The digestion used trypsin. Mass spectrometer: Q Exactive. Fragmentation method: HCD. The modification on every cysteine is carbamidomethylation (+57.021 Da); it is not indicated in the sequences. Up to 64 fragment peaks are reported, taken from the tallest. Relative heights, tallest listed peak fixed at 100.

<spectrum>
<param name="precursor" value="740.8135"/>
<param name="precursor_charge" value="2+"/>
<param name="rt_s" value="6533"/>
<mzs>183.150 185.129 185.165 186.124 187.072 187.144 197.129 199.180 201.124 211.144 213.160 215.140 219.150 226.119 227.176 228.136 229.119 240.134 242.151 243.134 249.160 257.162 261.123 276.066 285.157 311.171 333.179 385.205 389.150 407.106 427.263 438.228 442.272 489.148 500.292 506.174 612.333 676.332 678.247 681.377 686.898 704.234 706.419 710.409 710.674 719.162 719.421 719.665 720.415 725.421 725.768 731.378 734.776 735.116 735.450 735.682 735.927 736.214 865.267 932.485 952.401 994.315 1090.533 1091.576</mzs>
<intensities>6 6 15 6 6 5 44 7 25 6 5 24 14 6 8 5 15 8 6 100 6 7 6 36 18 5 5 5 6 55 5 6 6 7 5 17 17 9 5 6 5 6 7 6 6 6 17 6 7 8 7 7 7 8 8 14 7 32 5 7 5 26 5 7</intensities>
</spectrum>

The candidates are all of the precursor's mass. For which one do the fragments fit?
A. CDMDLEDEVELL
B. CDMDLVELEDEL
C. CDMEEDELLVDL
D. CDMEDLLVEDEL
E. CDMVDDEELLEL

Candidate E. Matched b and y fragment ions: 2 for A, 2 for B, 2 for C, 2 for D and 5 for E.

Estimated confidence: 99%
Annotated peaks: 276.07 = b2, 407.11 = b3, 506.17 = b4, 865.27 = b7, 994.32 = b8, 243.13 = y2-H2O, 489.15 = DDEE internal